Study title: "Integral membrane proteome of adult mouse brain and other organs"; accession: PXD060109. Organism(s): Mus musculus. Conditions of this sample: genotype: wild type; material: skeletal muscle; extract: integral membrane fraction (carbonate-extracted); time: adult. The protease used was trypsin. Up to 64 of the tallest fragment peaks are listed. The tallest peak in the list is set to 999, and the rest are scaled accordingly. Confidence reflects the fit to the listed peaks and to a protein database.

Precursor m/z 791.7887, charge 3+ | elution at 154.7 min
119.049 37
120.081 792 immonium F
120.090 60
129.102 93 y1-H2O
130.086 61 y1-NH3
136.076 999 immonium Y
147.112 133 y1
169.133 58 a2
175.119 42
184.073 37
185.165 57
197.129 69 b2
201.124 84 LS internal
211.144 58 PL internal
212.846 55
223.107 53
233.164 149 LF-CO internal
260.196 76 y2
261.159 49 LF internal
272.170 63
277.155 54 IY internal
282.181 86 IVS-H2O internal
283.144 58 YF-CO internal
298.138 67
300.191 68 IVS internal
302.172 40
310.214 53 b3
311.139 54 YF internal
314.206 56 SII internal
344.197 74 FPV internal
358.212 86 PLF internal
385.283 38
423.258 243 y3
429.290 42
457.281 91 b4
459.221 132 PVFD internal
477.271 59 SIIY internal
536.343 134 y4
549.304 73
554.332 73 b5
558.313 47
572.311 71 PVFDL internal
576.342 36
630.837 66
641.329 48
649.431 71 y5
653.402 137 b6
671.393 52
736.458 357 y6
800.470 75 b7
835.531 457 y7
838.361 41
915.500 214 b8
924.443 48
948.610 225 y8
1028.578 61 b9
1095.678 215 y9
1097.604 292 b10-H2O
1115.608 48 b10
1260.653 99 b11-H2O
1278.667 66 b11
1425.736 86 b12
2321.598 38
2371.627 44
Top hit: VPLFPVFDLSYFIVSIIYLK
Confidence in the match: near certain
Next best: none
Mods: none | Formula: C122H181N21O27 | Calculated monoisotopic mass: 2372.3436 Da | Precursor error: +0.3 ppm | Backbone bonds with an ion: 18 of 19 | From protein: Trimeric intracellular cation channel type A (Tmem38a, Q3TMP8) | Residues: 19-38 | Organism: Mus musculus | Order taken from the database: V1-P2